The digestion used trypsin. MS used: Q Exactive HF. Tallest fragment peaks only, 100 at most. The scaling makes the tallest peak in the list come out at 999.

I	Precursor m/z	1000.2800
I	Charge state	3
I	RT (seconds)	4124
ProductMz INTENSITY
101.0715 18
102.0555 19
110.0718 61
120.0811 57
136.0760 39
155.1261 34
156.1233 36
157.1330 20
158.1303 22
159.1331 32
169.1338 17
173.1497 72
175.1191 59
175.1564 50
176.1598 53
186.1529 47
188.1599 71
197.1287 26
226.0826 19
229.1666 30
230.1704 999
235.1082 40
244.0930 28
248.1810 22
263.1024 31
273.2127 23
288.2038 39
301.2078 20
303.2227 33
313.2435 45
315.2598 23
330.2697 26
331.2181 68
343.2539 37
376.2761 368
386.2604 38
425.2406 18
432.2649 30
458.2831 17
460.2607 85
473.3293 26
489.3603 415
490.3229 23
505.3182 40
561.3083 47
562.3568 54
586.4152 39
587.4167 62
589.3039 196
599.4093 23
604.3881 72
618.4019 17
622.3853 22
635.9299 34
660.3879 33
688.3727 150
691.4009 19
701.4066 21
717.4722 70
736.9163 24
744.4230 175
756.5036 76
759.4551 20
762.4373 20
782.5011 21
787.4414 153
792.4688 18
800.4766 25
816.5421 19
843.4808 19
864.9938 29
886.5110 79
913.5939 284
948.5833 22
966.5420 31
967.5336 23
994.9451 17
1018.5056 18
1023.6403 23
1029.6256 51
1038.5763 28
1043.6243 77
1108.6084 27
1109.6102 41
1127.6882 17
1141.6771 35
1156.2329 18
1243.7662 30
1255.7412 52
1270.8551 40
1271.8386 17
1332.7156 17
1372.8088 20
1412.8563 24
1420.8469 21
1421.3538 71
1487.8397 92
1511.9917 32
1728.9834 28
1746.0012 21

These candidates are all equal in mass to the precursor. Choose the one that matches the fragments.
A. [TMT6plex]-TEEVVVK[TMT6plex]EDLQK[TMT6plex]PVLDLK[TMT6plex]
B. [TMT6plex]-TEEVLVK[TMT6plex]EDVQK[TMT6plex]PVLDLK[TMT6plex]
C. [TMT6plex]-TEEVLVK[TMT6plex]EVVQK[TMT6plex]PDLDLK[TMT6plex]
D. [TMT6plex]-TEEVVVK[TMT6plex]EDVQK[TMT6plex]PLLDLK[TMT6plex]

A = [TMT6plex]-TEEVVVK[TMT6plex]EDLQK[TMT6plex]PVLDLK[TMT6plex]. Matches (b and y ions) = 27 for A, 18 for B, 11 for C and 20 for D.

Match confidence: almost certain
Marked peaks: 376.28 -> y1; 489.36 -> y2; 604.39 -> y3; 717.47 -> y4; 816.54 -> y5; 913.59 -> y6; 1270.86 -> y7; 635.93 -> y7^2+; 1511.99 -> y9; 756.50 -> y9^2+; 1156.23 -> y14^2+; 331.22 -> b1; 460.26 -> b2; 589.30 -> b3; 688.37 -> b4; 787.44 -> b5; 886.51 -> b6; 1243.77 -> b7; 622.39 -> b7^2+; 1372.81 -> b8; 1487.84 -> b9; 744.42 -> b9^2+; 1728.98 -> b11; 864.99 -> b11^2+; 1043.62 -> b12^2+; 1141.68 -> b14^2+; 1255.74 -> b16^2+; 303.22 -> a1; 432.26 -> a2; 561.31 -> a3; 169.13 -> int. PV-28; 197.13 -> int. PV; 425.24 -> int. PVLD; 599.41 -> int. LQK[TMT6plex]; 701.41 -> int. VK[TMT6plex]ED; 101.07 -> imm. Q; 102.06 -> imm. E; 230.17 -> tag ion